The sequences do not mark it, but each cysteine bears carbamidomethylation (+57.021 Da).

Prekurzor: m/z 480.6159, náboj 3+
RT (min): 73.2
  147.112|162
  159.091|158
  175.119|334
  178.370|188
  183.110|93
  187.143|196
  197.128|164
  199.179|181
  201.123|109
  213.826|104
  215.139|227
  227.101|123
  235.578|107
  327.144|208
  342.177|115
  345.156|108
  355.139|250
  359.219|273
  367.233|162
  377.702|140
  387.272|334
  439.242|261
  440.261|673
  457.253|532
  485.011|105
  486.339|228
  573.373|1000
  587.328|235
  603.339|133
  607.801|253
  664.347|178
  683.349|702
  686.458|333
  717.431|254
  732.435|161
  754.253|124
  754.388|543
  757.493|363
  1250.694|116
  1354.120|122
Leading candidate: RGAATPEALSVVLR - 99%
PTMs: none
Molecular formula: C62H110N20O19
Precursor error: +0.2 ppm
Measured neutral mass: 1438.826 Da
Peak assignments: 175.119 [y1], 201.123 [internal-LS], 227.101 [internal-PE], 342.177 [b7^2], 387.272 [y3], 439.242 [b5-H2O], 457.253 [b5], 486.339 [y4], 573.373 [y5], 683.349 [b7], 686.458 [y6], 754.388 [b8], 757.493 [y7]

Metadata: Organism(s): Arabidopsis thaliana. The study determines the structure and flexibility of the plant TPLATE endocytic complex by integrative structural approaches including crosslinking mass spectrometry. For digestion, trypsin was used.